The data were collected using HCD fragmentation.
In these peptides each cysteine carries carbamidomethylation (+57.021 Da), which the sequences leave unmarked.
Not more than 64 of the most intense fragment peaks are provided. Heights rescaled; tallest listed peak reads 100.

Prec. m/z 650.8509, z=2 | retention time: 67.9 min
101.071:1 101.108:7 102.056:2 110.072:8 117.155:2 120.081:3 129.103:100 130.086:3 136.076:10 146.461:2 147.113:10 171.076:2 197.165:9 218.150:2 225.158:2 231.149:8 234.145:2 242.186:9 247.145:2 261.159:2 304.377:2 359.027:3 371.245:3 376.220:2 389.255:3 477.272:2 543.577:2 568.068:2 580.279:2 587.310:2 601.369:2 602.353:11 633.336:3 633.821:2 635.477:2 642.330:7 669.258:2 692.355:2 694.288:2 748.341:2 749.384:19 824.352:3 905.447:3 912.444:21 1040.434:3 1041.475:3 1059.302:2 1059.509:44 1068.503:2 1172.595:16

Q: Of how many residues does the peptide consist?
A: 12 amino acid residues.

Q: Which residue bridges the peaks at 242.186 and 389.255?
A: The match is phenylalanine (F): gap 147.069, residue mass 147.068.

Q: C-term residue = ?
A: Residue: lysine (K).

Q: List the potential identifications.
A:
- KIFYGSQTGTAK (99%)

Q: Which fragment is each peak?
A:
101.071,immonium Q
101.108,a1
120.081,immonium F
129.103,y1-H2O
130.086,y1-NH3
136.076,immonium Y
147.113,y1
218.150,y2
225.158,b2-NH3
242.186,b2
261.159,internal IF
371.245,b3-H2O
376.220,y4
389.255,b3
477.272,y5
587.310,y6-H2O
642.330,prec-NH3^2+
692.355,y7
749.384,y8
912.444,y9
1059.509,y10
1172.595,y11

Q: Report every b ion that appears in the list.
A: b2 and b3.

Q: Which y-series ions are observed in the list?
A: y1, y2, y4, y5, y7, y8, y9, y10 and y11.

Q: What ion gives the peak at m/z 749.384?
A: The signal at m/z 749.384 corresponds to y8, namely the last 8 residues (GSQTGTAK), charge 1+.

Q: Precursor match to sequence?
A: From the calculated m/z, 650.8484, an error of +3.8 ppm follows.